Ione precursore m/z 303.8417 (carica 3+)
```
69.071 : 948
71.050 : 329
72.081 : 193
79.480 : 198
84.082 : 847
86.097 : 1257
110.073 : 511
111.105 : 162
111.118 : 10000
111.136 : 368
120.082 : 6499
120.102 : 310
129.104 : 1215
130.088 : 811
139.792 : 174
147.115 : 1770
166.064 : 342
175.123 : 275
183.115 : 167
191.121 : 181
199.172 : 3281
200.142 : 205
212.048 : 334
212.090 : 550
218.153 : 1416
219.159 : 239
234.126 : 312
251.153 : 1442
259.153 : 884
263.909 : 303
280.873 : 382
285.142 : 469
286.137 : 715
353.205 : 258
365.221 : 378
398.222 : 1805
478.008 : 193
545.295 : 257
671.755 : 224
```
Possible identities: {"IHFFFAK": "98%"}
Mods: none | Elemental formula: C48H64N10O8 | Monoisotopic mass: 908.4909 Da | Explained intensity: 46% | Bond coverage: 5 of 6 | Precursor neutral mass: 908.503 Da
Identified fragments: 84.082 (immonium K-NH3) | 86.097 (immonium L/I) | 110.073 (immonium H) | 120.082 (immonium F) | 129.104 (y1-H2O) | 130.088 (y1-NH3) | 147.115 (y1) | 183.115 (y3++) | 200.142 (y2-H2O) | 218.153 (y2) | 251.153 (b2) | 365.221 (y3) | 398.222 (b3) | 545.295 (b4)

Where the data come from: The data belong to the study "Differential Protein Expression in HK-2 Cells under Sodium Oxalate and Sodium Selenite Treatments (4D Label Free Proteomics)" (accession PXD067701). Organism: Homo sapiens. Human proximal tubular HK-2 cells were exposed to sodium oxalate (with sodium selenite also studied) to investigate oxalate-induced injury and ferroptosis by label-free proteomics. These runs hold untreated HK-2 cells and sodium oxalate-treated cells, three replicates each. Sample conditions: strain: HK-2; material: cells; treatment: sodium oxalate. Digestion was done with trypsin. Mass spectrometer Q Exactive, fragmentation HCD.